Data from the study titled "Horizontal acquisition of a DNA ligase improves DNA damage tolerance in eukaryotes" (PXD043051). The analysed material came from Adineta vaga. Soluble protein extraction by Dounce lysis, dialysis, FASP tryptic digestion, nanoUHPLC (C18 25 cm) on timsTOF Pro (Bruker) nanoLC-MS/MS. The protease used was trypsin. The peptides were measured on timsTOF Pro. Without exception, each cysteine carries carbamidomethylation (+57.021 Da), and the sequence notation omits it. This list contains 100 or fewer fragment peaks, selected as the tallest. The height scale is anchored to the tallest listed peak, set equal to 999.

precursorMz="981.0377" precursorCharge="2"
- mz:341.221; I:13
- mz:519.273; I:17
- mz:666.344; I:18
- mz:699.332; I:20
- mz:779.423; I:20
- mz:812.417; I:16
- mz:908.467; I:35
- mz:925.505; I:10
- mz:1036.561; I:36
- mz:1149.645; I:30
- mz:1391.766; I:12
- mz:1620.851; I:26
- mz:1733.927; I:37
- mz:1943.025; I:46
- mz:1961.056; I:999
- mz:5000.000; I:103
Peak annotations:
m/z 341.221: b3+
m/z 519.273: y4+
m/z 666.344: y5+
m/z 699.332: b6+
m/z 779.423: y6+
m/z 812.417: b7+
m/z 908.467: y7+
m/z 925.505: b8+
m/z 1036.561: y8+
m/z 1149.645: y9+
m/z 1391.766: y11+
m/z 1620.851: y13+
m/z 1733.927: y14+
m/z 1961.056: parent+
Peptide: NLINDEILKELFALCR (prob. 99%)
Chemical formula: C87H145N23O26S
Intensity explained: 90%
Precursor neutral mass: 1960.061 Da
Residues the ladder does not order: N1-L2, N4-D5, A13-R16